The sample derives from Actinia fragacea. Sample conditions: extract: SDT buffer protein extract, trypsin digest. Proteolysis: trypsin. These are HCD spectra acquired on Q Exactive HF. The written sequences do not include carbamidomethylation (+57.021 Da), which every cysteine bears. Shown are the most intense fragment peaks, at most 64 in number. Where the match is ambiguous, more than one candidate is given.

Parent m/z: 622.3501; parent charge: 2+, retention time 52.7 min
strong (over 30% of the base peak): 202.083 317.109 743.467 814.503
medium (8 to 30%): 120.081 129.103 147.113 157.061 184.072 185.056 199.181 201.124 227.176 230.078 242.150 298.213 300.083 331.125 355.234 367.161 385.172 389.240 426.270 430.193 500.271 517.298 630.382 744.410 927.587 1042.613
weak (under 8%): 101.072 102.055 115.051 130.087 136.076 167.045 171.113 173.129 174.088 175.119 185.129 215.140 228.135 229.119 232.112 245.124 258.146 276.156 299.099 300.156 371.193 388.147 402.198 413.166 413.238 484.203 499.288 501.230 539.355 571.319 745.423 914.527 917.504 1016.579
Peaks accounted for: 147.11 y1+ +K, 276.16 y2+ +E, 389.24 y3+ +L, 517.30 y4+ +Q, 630.38 y5+ +L, 743.47 y6+ +L, 814.50 y7+ +A, 927.59 y8+ +I, 1042.61 y9+ +D, 202.08 b2+ +SN, 317.11 b3+ +D, 430.19 b4+ +I, 501.23 b5+ +A, 129.10 y1-H2O+, 130.09 y1-NH3+, 258.15 y2-H2O+, 499.29 y4-H2O+, 500.27 y4-NH3+, 184.07 b2-H2O+, 185.06 b2-NH3+, 299.10 b3-H2O+, 300.08 b3-NH3+, 413.17 b4-NH3+, 484.20 b5-NH3+, 174.09 a2+, 402.20 a4+, 185.13 int IA, 199.18 int LL-CO, 201.12 int DI-CO, 227.18 int LL, 229.12 int DI, 230.08 int ND, 242.15 int LQ, 298.21 int IAL, 300.16 int DIA, 355.23 int LLQ, 371.19 int QLE, 413.24 int DIAL, 426.27 int ALLQ, 101.07 immonium Q, 102.06 immonium E
Best hit: SNDIALLQLEK (99%)
Precursor mass error: +3.0 ppm; Matched intensity: 80%; Cleavages seen: 9 of 10